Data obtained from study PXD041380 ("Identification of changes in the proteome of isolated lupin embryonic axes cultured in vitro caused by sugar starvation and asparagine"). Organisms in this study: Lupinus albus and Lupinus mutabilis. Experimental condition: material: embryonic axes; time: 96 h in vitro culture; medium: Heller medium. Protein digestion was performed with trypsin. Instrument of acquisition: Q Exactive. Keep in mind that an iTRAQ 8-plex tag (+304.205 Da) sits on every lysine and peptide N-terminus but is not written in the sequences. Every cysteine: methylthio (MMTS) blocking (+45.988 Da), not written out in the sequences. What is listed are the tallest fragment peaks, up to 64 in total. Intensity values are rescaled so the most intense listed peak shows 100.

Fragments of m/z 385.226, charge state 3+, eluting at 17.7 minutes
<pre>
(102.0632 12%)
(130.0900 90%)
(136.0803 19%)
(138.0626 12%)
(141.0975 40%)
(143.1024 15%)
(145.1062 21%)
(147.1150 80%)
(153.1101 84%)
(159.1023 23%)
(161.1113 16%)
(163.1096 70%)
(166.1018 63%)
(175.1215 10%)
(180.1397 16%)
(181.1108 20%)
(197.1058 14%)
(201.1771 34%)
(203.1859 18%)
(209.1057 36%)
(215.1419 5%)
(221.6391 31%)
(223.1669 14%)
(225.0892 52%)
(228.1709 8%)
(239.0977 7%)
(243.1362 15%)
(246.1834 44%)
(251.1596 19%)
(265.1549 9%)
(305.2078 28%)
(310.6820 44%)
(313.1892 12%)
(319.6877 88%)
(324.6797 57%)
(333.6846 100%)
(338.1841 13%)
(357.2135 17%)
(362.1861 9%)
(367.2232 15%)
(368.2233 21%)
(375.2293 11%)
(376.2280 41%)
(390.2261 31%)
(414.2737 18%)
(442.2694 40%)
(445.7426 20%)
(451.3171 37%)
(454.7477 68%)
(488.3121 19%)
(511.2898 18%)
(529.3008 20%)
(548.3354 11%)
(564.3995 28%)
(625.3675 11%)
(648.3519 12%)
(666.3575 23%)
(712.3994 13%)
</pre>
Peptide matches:
* HSHSLLR [35%]
* HSHSILR [35%]
These differ only by I and L, which have the same mass.
Precursor neutral mass: 1152.656 Da
Peak assignments (top candidate):
<pre>
(102.0632 12%) "?"
(130.0900 90%) "?"
(136.0803 19%) "?"
(138.0626 12%) "?"
(141.0975 40%) "?"
(143.1024 15%) "?"
(145.1062 21%) "?"
(147.1150 80%) "?"
(153.1101 84%) "?"
(159.1023 23%) "?"
(161.1113 16%) "?"
(163.1096 70%) "?"
(166.1018 63%) "?"
(175.1215 10%) "y1"
(180.1397 16%) "?"
(181.1108 20%) "?"
(197.1058 14%) "?"
(201.1771 34%) "?"
(203.1859 18%) "?"
(209.1057 36%) "?"
(215.1419 5%) "?"
(221.6391 31%) "b1²⁺"
(223.1669 14%) "?"
(225.0892 52%) "?"
(228.1709 8%) "?"
(239.0977 7%) "?"
(243.1362 15%) "?"
(246.1834 44%) "?"
(251.1596 19%) "?"
(265.1549 9%) "b2²⁺"
(305.2078 28%) "?"
(310.6820 44%) "?"
(313.1892 12%) "y5²⁺"
(319.6877 88%) "?"
(324.6797 57%) "b3-H2O²⁺"
(333.6846 100%) "b3²⁺"
(338.1841 13%) "?"
(357.2135 17%) "?"
(362.1861 9%) "?"
(367.2232 15%) "?"
(368.2233 21%) "?"
(375.2293 11%) "?"
(376.2280 41%) "?"
(390.2261 31%) "?"
(414.2737 18%) "a1"
(442.2694 40%) "b1"
(445.7426 20%) "?"
(451.3171 37%) "?"
(454.7477 68%) "?"
(488.3121 19%) "y4"
(511.2898 18%) "b2-H2O"
(529.3008 20%) "b2"
(548.3354 11%) "?"
(564.3995 28%) "?"
(625.3675 11%) "y5"
(648.3519 12%) "b3-H2O"
(666.3575 23%) "b3"
(712.3994 13%) "y6"
</pre>